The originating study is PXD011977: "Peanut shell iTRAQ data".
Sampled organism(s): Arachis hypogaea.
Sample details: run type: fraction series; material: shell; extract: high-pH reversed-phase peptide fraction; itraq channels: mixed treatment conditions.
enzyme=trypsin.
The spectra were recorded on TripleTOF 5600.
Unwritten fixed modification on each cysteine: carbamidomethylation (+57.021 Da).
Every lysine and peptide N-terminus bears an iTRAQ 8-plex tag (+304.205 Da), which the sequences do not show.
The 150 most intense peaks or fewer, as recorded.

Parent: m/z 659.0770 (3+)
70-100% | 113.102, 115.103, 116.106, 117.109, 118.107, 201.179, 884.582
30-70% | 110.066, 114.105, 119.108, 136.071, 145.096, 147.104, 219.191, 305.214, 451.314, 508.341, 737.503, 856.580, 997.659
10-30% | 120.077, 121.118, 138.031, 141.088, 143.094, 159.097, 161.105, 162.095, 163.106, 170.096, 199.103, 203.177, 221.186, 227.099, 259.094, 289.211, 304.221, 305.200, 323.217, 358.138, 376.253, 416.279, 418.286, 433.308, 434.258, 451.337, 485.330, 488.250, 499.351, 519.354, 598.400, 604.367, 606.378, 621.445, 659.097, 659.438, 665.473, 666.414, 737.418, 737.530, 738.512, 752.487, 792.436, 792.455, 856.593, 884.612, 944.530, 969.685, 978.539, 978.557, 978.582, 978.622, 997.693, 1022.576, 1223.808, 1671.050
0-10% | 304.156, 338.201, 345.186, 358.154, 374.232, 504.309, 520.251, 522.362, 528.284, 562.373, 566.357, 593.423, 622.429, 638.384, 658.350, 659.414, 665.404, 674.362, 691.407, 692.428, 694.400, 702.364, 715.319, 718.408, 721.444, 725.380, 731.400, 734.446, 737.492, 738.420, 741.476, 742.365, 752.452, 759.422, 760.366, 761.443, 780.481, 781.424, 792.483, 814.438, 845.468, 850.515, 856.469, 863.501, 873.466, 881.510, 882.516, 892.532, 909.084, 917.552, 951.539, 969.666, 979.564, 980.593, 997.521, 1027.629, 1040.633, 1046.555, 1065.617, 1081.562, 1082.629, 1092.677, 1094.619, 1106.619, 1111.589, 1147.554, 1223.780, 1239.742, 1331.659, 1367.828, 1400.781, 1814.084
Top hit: KFIPEMIGK
Certainty: secure, 99%
Modifications: only the fixed ones
Precursor mass error: -0.6 ppm
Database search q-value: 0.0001
Precursor neutral mass: 1974.209 Da
What each peak is: [(113.102, "reporter"), (114.105, "reporter"), (115.103, "reporter"), (116.106, "reporter"), (117.109, "reporter"), (118.107, "reporter"), (119.108, "reporter"), (121.118, "reporter"), (305.214, "cleaved tag"), (433.308, "y1-H2O+"), (451.314, "y1+"), (508.341, "y2+"), (734.446, "b7++"), (737.503, "b1+"), (738.512, "b1+ isotope"), (752.452, "y4+"), (856.580, "a2+"), (863.501, "y5-H2O+"), (881.510, "y5+"), (884.582, "b2+"), (969.666, "a3+"), (978.557, "y6+"), (979.564, "y6+ isotope"), (997.659, "b3+"), (1223.780, "b5+")]